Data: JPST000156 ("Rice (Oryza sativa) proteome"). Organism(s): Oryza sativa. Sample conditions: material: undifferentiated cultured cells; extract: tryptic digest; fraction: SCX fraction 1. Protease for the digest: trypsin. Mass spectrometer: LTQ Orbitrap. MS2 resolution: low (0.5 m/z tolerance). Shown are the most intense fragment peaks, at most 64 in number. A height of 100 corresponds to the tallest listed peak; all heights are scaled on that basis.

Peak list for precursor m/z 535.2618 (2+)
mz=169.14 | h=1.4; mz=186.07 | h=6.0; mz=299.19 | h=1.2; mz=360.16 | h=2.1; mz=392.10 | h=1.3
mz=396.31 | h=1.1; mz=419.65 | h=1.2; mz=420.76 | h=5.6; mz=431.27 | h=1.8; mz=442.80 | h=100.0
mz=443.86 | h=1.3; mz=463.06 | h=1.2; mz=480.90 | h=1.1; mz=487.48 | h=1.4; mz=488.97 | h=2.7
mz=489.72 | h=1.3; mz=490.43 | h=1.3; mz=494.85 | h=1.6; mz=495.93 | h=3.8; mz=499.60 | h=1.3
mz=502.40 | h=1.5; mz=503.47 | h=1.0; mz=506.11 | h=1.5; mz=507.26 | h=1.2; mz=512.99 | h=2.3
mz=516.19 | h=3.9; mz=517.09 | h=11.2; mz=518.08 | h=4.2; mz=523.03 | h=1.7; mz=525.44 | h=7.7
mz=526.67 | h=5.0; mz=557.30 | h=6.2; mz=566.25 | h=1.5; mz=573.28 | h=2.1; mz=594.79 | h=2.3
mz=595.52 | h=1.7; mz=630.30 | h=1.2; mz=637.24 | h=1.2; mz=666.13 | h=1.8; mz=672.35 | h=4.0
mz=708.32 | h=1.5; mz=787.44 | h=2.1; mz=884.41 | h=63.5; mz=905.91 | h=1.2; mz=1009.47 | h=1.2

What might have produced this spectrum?
ANPDDPEALK
ID confidence: almost certain
Also possible: n/a

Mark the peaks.
186.07 [b2] | 442.80 [y8(2+)] | 557.30 [y5] | 672.35 [y6] | 787.44 [y7] | 884.41 [y8]

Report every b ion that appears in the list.
b2.

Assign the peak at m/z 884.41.
At m/z 884.41 the ion is y8, which denotes the last 8 residues (PDDPEALK), charge 1+.

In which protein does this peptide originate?
SAM domain-containing protein (OsJ_36277, B9GDE8), residues 853 to 862; the same sequence is also encoded elsewhere (other genes: 1).

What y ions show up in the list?
y5, y6, y7 and y8.